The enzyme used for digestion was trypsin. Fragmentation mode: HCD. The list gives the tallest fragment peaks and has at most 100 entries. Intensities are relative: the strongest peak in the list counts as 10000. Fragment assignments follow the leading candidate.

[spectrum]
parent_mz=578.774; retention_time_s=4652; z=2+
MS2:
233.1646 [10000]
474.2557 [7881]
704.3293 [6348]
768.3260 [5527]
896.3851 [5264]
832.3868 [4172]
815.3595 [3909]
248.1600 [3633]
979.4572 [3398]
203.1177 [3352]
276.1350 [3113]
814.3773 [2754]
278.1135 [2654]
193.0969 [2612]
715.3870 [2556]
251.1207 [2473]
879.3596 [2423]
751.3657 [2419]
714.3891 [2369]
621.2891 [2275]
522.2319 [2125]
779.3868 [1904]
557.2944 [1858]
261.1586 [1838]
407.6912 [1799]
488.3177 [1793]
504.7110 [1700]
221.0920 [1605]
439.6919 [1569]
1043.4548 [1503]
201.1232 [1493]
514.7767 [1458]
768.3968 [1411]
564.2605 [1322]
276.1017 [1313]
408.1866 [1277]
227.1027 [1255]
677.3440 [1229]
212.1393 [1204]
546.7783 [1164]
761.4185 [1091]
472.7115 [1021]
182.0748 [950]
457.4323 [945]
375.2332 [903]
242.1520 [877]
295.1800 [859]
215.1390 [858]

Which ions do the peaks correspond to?
y2 248.1600, y4 474.2557, y5 621.2891, y6 768.3260, y7 896.3851, y8 1043.4548, y8 2+ 522.2319, b2 261.1586, y5-CH4SO 557.2944, y6-CH4SO 704.3293, y7-CH4SO 832.3868, y7-NH3 879.3596, y7-H2O 2+ 439.6919, y8-CH4SO 979.4572, a2 233.1646

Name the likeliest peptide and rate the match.
IFQM[Oxidation]M[Oxidation]PETK
Assignment confidence: almost certain
Also possible: nothing close

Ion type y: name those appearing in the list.
y2, y4, y5, y6, y7 and y8.